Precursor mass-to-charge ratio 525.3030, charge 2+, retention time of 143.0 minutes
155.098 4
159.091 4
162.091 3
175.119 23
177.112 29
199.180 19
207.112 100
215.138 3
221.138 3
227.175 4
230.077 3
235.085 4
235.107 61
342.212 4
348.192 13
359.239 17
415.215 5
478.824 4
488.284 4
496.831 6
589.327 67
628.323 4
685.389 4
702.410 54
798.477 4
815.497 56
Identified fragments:
- y(1), 175.119
- int(LI-CO), 199.180
- a(2), 207.112
- int(IT), 215.138
- int(LI), 227.175
- b(2), 235.107
- y(3)-NH3, 342.212
- b(3), 348.192
- y(3), 359.239
- int(ITEA), 415.215
- y(4), 488.284
- y(5), 589.327
- y(6)-NH3, 685.389
- y(6), 702.410
- y(7)-NH3, 798.477
- y(7), 815.497
Top candidate: SFLITEALR (high, 99%)
Modifications: none
Calculated monoisotopic mass: 1048.5917 Da
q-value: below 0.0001
Protein: L-aspartate oxidase (nadB, Q51363)
Protein's organism: Pseudomonas aeruginosa
Stretches of unproven order: S1-F2, A7-L8

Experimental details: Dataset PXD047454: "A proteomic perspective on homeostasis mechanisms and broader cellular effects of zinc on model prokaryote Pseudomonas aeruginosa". Sample: Pseudomonas aeruginosa PAO1. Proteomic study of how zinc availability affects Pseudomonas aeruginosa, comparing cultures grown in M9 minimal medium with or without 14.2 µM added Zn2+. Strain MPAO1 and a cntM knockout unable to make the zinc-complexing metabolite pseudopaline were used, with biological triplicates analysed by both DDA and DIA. The sample: material: cells; medium: M9 minimal medium; time: 16 h (mid-log phase). Protein digestion was performed with trypsin. Recorded on Q Exactive.